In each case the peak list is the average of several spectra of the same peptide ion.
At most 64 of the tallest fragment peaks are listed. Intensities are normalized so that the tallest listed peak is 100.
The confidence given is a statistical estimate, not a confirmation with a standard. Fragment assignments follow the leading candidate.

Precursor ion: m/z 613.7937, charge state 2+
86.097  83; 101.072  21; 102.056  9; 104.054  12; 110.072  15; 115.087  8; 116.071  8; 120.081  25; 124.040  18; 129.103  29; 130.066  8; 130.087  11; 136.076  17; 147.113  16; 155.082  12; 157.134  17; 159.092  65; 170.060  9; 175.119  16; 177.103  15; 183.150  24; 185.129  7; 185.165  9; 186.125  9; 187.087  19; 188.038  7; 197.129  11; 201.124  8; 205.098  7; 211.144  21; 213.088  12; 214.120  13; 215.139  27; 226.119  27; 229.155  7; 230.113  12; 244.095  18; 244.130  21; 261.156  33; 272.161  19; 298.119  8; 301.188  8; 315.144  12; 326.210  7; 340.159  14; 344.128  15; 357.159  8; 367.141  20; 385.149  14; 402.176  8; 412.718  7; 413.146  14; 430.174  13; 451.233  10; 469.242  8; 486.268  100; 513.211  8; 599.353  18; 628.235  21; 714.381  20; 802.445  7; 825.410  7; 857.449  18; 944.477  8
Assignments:
mz,ion
86.097,imm L/I
101.072,imm Q
129.103,y1-H2O
130.087,y1-NH3
147.113,y1
159.092,imm W
183.150,int(LP-CO)
211.144,int(LP)
226.119,int(PQ)
244.095,int(QD)
244.130,y2-NH3
261.156,y2
315.144,int(WQ)
340.159,int(PQN)
357.159,a3
367.141,b3-H2O
385.149,b3
402.176,int(SWQ)
412.718,y7-H2O(2+)
430.174,int(WQD)
469.242,y4-NH3
486.268,y4
513.211,b4
599.353,y5
628.235,b5
714.381,y6
825.410,y7-NH3
Putative IDs:
#1 E(-18.01)SWQDLPQNK [secure, 99%]
Mods: cyclisation to pyroglutamate on E1 | Calculated mass: 1225.5728 Da | Intensity explained: 59% | Cleavages seen: 6 of 9 | Protein match: Glucose-6-phosphate 1-dehydrogenase (zwf, P0AC53)

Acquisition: Organism(s): Escherichia coli. Ion dissociation was performed by HCD.